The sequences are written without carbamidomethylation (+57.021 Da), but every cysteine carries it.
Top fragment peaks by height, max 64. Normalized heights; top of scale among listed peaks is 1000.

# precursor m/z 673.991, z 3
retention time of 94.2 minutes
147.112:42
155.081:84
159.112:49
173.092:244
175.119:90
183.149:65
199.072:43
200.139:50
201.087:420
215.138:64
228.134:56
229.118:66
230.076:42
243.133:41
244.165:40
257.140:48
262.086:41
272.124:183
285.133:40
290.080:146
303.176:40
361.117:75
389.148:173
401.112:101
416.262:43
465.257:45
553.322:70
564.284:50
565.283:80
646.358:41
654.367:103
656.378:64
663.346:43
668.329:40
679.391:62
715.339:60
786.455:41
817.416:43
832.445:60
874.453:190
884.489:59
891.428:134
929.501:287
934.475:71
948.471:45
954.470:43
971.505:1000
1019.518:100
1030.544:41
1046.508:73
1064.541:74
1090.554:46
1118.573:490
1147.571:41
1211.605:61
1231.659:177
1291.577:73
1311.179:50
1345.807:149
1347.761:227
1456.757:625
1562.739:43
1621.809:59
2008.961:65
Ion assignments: int(PG) 155.081; a2+ 173.092; y1+ 175.119; b2+ 201.087; int(EV) 229.118; int(EC-CO) 262.086; b3+ 272.124; int(EC) 290.080; y2+ 303.176; int(AEC) 361.117; int(CEV) 389.148; y3+ 416.262; y4+ 553.322; y5+ 654.367; y7+ 874.453; y8-NH3+ 954.470; y8+ 971.505; y9+ 1118.573; y10+ 1231.659
Peptide candidates:
* AEAECEVLFPGYTHLQR (prob. 0.99)
PTMs: only the fixed ones | Monoisotopic mass: 2018.9520 Da | Share of listed intensity explained: 50% | Cleavages seen: 11 of 16 | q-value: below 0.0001 | Species: Rattus norvegicus | Neutral mass: 2018.951 Da | Order not shown by the fragments: A1-E2, E4-V7, G11-Y12

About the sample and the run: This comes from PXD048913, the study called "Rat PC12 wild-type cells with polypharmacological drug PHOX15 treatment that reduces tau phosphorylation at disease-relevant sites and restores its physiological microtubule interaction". Sample source (organism): Rattus norvegicus. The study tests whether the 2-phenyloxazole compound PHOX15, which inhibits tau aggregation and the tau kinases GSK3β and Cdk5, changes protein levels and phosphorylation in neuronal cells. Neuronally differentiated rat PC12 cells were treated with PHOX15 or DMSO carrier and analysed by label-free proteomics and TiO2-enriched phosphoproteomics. Protease used: trypsin. Instrument = Q Exactive.